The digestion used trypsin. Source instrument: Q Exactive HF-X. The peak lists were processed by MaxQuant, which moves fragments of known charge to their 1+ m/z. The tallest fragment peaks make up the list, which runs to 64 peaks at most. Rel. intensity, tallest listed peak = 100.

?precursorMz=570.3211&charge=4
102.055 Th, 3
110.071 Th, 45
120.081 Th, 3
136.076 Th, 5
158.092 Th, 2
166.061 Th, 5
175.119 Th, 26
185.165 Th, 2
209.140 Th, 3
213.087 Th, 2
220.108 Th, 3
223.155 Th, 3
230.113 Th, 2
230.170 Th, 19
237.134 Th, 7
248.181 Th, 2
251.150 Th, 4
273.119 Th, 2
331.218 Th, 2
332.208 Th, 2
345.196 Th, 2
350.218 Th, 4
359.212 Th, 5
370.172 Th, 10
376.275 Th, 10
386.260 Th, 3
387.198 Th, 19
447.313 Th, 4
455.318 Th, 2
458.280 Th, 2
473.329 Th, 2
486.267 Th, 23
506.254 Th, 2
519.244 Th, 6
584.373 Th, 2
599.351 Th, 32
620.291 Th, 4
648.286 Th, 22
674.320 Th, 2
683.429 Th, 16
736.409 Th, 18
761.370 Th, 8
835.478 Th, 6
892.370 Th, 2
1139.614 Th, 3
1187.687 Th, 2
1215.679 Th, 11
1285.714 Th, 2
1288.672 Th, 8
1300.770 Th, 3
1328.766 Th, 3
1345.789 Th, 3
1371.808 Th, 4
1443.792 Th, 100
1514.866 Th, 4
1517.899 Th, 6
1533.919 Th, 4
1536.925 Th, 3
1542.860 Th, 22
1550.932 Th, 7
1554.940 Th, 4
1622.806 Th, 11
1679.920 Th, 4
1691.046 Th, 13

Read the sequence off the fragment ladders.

Neutral mass 2277.255 Da (precursor m/z 570.3211, 4+).

From the C-terminus, the y series, with water plus one proton (19.018) as its origin:
y1 175.119: +156.101 = R
y3 387.198: +212.079 = a gap that could be D + P
y4 486.267: +99.069 = V
y5 599.351: +113.084 = L/I
y6 736.409: +137.058 = H
y7 835.478: +99.069 = V
y(n) 1517.899: +682.421 = a gap, not read here
Going from the last y ion to the whole peptide (MH+): 760.36 = a gap, not read here

b series | from N-terminus | start H+ (1.007):
b1 359.212: +358.205 = E with the terminal +229.16
b2 519.244: +160.032 = C(+57.02)
b3 648.286: +129.042 = E
b4 761.370: +113.084 = L/I
b6 1215.679: +454.309 = a gap that could be K(+229.16) + P
b7 1328.766: +113.087 = L/I
b8 1443.792: +115.026 = D
b9 1542.860: +99.068 = V
b10 1679.920: +137.060 = H

Together the steps give [+229.1629]-EC[+57.0215]EL<gap 454.309>LDVHLV<gap 212.079>R, with each open stretch written as its mass. Any L could be I.

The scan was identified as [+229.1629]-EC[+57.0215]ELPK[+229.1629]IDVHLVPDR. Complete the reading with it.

PK[+229.1629] accounts for the 454.309 gap (calc. 454.311).
PD accounts for the 212.079 gap (calc. 212.080).
Total: 2277.256 Da calculated, 2277.255 Da from the precursor.

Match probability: 99%
Peak assignments:
* 102.055 = Imm-E
* 110.071 = Imm-H
* 158.092 = y1-NH3
* 175.119 = y1
* 209.140 = internal-VH-CO
* 213.087 = internal-PD
* 223.155 = internal-HL-CO
* 230.170 = whole tag
* 237.134 = internal-VH
* 251.150 = internal-HL
* 273.119 = y2-NH3
* 331.218 = a1
* 350.218 = internal-VHL
* 359.212 = b1
* 370.172 = y3-NH3
* 387.198 = y3
* 455.318 = internal-PK[+229.1629]
* 486.267 = y4
* 519.244 = b2
* 599.351 = y5
* 620.291 = a3
* 648.286 = b3
* 683.429 = internal-PK[+229.1629]ID
* 736.409 = y6
* 761.370 = b4
* 835.478 = y7
* 1187.687 = a6
* 1215.679 = b6
* 1300.770 = a7
* 1328.766 = b7
* 1443.792 = b8
* 1514.866 = a9
* 1517.899 = y11
* 1542.860 = b9
* 1679.920 = b10